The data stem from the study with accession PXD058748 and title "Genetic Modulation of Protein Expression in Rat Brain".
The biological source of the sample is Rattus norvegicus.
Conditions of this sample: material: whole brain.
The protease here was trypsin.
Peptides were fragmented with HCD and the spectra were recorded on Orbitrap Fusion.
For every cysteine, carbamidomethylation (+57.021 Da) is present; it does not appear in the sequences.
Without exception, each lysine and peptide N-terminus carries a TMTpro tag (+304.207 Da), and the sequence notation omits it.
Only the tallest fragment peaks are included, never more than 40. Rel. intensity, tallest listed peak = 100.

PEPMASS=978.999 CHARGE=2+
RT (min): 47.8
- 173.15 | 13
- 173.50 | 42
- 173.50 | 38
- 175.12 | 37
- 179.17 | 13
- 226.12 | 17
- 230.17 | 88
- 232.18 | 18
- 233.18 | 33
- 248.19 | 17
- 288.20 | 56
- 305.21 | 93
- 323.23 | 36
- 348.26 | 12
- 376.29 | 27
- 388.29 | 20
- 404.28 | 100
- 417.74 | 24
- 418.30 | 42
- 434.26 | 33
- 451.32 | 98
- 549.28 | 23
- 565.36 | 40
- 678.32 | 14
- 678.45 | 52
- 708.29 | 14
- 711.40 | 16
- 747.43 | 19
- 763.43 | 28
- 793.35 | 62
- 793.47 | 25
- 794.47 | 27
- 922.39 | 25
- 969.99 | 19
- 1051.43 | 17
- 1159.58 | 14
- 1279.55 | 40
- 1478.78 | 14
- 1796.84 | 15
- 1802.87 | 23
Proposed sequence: EDEDEELDLNK
Certainty: confident, 99%
Modified residues: only the fixed ones; Backbone bonds with an ion: 10 of 10; Source protein: Wings apart-like protein homolog (Wapl, D4ADT3); Observed mass: 1955.983 Da
Explained peaks:
- 173.15 | 13 [n/a]
- 173.50 | 42 [n/a]
- 173.50 | 38 [n/a]
- 175.12 | 37 [n/a]
- 179.17 | 13 [n/a]
- 226.12 | 17 [n/a]
- 230.17 | 88 [n/a]
- 232.18 | 18 [n/a]
- 233.18 | 33 [n/a]
- 248.19 | 17 [n/a]
- 288.20 | 56 [n/a]
- 305.21 | 93 [intact tag]
- 323.23 | 36 [n/a]
- 348.26 | 12 [n/a]
- 376.29 | 27 [n/a]
- 388.29 | 20 [n/a]
- 404.28 | 100 [n/a]
- 417.74 | 24 [n/a]
- 418.30 | 42 [n/a]
- 434.26 | 33 [b1]
- 451.32 | 98 [y1]
- 549.28 | 23 [b2]
- 565.36 | 40 [y2]
- 678.32 | 14 [b3]
- 678.45 | 52 [y3]
- 708.29 | 14 [n/a]
- 711.40 | 16 [n/a]
- 747.43 | 19 [n/a]
- 763.43 | 28 [n/a]
- 793.35 | 62 [b4]
- 793.47 | 25 [y4]
- 794.47 | 27 [n/a]
- 922.39 | 25 [b5]
- 969.99 | 19 [p-18^2+]
- 1051.43 | 17 [b6]
- 1159.58 | 14 [n/a]
- 1279.55 | 40 [b8]
- 1478.78 | 14 [n/a]
- 1796.84 | 15 [n/a]
- 1802.87 | 23 [n/a]